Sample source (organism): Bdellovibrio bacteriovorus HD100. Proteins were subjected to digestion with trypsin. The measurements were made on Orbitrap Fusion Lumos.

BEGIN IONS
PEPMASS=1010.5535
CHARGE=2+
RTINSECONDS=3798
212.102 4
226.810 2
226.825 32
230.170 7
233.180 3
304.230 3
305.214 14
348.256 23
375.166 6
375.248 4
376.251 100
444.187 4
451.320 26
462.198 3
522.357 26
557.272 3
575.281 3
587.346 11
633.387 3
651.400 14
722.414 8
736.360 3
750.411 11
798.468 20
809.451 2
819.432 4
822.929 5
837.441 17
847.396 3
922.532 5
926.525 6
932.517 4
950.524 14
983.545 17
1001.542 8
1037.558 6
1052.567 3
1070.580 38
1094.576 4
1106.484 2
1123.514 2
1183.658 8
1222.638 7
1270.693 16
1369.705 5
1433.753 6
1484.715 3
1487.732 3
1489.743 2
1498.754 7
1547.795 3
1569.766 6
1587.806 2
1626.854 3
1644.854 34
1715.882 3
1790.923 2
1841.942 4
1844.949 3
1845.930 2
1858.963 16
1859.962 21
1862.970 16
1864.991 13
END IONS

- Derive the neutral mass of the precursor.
  Computed: 2019.092 Da. Method: (m/z − 1.00728) × 2.

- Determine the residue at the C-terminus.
  Lysine (K).

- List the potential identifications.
  #1 [+304.2071]-APNYSISGQFEAK[+304.2071] (99%)

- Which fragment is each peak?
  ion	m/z
internal-PN	212.102
cleaved tag	305.214
a1	348.256
internal-PNY	375.166
b1	376.251
y1	451.320
internal-PNYS	462.198
y2	522.357
internal-PNYSI	575.281
b3	587.346
y3-H2O	633.387
y3	651.400
a4	722.414
b4	750.411
y4	798.468
a5	809.451
b5-H2O	819.432
y12(2+)	822.929
b5	837.441
a6	922.532
y5	926.525
b6-H2O	932.517
b6	950.524
y6	983.545
precursor-H2O(2+)	1001.542
b7	1037.558
y7-H2O	1052.567
y7	1070.580
b8	1094.576
y8	1183.658
b9	1222.638
y9	1270.693
b10	1369.705
y10	1433.753
b11	1498.754
y11	1547.795
y12-H2O	1626.854
y12	1644.854

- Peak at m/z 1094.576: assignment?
  m/z: 1094.576 | Ion: b8 | Description: the first 8 residues (APNYSISG), charge 1+